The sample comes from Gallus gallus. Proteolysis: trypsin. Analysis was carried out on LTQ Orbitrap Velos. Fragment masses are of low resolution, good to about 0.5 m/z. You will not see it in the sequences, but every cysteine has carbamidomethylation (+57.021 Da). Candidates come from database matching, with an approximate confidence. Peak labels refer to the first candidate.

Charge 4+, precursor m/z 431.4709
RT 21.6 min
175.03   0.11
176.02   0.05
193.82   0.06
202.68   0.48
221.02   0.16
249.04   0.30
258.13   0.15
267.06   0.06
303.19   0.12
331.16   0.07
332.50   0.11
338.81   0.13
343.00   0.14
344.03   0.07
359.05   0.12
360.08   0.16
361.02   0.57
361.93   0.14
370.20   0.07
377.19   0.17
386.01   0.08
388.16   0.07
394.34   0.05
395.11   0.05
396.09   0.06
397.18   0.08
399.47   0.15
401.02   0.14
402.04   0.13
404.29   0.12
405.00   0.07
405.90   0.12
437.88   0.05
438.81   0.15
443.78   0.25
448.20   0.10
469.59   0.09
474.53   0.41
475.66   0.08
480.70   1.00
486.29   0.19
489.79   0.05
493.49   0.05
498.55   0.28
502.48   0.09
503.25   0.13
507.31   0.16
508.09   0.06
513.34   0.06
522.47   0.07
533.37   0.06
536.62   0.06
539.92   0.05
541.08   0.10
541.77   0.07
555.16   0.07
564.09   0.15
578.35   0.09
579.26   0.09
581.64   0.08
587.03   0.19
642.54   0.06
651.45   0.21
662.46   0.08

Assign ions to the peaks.
y1 +R	175.03
y2 +K	303.19
y3 +T	404.29
y3++	202.68
y4 +E	533.37
y5 +E	662.46
y7++ +TL	438.81
y8++ +H	507.31
y9++ +L	564.09
b2 +EH	267.06
b3 +Q	395.11
b2-H2O	249.04
b3-H2O	377.19
b4-H2O	448.20
b12+++ or b8++	474.53

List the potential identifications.
1. EHQAMLHTLEETKR, 99%

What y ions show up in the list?
y1, y2, y3, y4, y5, y7, y8 and y9.

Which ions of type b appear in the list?
b2 and b3.

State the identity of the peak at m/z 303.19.
m/z: 303.19 | Ion: y2 | Description: the last 2 residues (KR), charge 1+